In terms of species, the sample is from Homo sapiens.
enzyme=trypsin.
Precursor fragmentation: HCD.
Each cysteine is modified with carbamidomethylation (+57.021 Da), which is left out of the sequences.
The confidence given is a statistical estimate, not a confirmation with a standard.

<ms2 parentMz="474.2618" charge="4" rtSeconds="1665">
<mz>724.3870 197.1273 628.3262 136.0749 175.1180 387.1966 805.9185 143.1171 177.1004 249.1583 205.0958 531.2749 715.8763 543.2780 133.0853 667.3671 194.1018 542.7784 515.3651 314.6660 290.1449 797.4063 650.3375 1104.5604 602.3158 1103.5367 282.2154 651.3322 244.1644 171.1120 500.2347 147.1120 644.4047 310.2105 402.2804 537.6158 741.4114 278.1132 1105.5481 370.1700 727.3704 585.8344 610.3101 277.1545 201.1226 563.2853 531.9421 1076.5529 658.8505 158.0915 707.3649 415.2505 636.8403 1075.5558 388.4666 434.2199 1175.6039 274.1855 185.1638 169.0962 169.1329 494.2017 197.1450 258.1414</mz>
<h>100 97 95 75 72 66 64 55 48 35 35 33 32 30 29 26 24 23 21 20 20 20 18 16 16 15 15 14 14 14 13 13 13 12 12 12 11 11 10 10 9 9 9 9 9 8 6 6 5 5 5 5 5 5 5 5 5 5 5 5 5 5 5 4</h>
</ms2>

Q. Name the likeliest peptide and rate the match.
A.
1. AVLYNYRQNQELKVR: secure, 99%

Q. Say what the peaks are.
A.
136.0749,Imm-Y
143.1171,a2
158.0915,y1-17
171.1120,b2
175.1180,y1
249.1583,internal-LY-28
274.1855,y2
277.1545,internal-LY
278.1132,internal-YN
402.2804,y3
515.3651,y4
537.6158,y12^3
585.8344,y9^2
644.4047,y5
658.8505,y10-17^2
667.3671,y10^2
715.8763,y11-17^2
724.3870,y11^2
797.4063,y12-17^2
805.9185,y12^2
1104.5604,b9-18

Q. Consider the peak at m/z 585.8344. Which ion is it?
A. The ion at m/z 585.8344 is y9^2, corresponding to the last 9 residues (RQNQELKVR), charge 2+.

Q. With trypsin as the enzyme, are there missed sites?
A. 2 altogether: after R7 and K13.

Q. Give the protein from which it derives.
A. Complement C3 (C3, P01024), residues 849 to 863.

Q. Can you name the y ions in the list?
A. y1, y2, y3, y4, y5, y9, y10, y11 and y12.